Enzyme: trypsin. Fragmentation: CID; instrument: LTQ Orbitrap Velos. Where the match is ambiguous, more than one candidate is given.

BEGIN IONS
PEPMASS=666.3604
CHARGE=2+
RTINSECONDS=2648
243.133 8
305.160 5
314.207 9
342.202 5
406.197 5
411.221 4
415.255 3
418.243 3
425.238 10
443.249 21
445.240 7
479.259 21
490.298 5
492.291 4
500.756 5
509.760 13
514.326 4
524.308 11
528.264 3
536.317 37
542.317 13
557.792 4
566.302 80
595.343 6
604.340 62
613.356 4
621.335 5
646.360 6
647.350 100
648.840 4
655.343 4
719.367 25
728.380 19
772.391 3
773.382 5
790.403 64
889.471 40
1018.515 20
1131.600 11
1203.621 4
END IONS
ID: SILEVADNSGAKK
Assignment confidence: almost certain
Could also be: nothing close
Modified residues: none
Formula: C56H98N16O21
Theoretical neutral mass: 1330.7092 Da
Precursor error: -2.2 ppm
Share of listed intensity explained: 69%
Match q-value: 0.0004
Peak assignments: {"internal LE": 243.13, "b3": 314.21, "internal LEV": 342.20, "a4": 415.26, "b4-18": 425.24, "b4": 443.25, "y9(2+)": 445.24, "y5": 490.30, "y10-18(2+)": 500.76, "y10(2+)": 509.76, "a5": 514.33, "b5-18": 524.31, "b5": 542.32, "y11-17(2+)": 557.79, "y11(2+)": 566.30, "b6-18": 595.34, "y6": 604.34, "b6": 613.36, "y7": 719.37, "b7": 728.38, "y8-18": 772.39, "y8-17": 773.38, "y8": 790.40, "y9": 889.47, "y10": 1018.52, "y11": 1131.60}